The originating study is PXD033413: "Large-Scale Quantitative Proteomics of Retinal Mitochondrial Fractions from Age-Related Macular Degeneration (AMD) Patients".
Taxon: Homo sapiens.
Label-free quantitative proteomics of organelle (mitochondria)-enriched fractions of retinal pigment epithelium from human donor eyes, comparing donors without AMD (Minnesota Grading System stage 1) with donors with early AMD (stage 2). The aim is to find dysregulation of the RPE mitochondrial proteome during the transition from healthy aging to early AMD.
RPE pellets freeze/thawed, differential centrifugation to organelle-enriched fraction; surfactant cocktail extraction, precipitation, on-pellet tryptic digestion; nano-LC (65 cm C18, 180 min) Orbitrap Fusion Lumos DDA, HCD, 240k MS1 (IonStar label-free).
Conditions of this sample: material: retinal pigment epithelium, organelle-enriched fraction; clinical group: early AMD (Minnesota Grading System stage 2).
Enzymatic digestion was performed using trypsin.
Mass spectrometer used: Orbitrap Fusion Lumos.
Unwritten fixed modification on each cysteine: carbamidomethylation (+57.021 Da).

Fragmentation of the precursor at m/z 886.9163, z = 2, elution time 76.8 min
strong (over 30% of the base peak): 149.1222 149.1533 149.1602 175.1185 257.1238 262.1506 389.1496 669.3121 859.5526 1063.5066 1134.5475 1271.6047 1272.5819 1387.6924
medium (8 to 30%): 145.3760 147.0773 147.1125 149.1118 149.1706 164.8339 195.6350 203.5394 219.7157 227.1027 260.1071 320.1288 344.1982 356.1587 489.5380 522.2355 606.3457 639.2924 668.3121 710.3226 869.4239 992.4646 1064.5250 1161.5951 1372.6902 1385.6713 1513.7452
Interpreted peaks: 175.1185 is y1 +R | 262.1506 is y2 +S | 522.2355 is y4 +ME | 992.4646 is y8 | 1063.5066 is y9 +A | 1134.5475 is y10 +A | 1271.6047 is y11 +H | 1513.7452 is y13 +EL | 260.1071 is b2 +MQ | 389.1496 is b3 +E | 639.2924 is b5 +LH | 710.3226 is b6 +A
Possible sequences:
1. MQELHAAEILDMESR (confident)
Modified residues: none; Error: -3.0 ppm; Cleavages seen: 9 of 14; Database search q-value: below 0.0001; Organism: Homo sapiens; Precursor neutral mass: 1771.818 Da; Order not fixed by the main ion series: M1-Q2, E8-D11, M12-E13